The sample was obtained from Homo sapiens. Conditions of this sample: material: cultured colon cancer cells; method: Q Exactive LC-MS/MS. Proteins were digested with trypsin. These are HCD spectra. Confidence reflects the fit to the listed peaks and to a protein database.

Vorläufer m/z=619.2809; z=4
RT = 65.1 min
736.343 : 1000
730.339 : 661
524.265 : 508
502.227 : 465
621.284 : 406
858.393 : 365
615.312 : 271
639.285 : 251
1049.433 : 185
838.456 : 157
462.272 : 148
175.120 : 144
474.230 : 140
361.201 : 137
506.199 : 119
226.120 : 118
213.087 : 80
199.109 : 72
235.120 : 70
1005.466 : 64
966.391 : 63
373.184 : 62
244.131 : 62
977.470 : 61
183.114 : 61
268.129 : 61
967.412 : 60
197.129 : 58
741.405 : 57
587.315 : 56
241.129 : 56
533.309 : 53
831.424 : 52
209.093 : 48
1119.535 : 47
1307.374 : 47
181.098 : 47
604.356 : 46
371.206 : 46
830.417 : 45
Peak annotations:
- 175.120: y1 +R
- 361.201: y2 +W
- 524.265: y3 +Y
- 639.285: y4 +D
- 736.343: y5 +P
- 966.391: y7 +DD
- 373.184: b3 +TRD
- 502.227: b4 +E
- 615.312: b5 +L
- 730.339: b6 +D
- 858.393: b7 +Q
- 1005.466: b8 +F
- 621.284: y4-H2O
- 1049.433: y8-CH4SO
- 241.129: b2-NH3
- 967.412: b16-NH3^2+
- 474.230: a4
- 587.315: a5
- 977.470: a8
- 213.087: int. DP
- 244.131: int. DK
Top candidate: TRDELDQFLDKM[Oxidation]DDPDYWR [99%]
PTMs: oxidation on M12 | Formula: C107H156N28O38S | Calculated mass: 2473.0856 Da | Matched intensity: 79% | Source protein: Ribosome biogenesis protein BOP1 (BOP1, Q14137) | Location: 165-183 | Observed mass: 2473.094 Da | Residues whose order the peaks leave open: T1-D3, L9-M12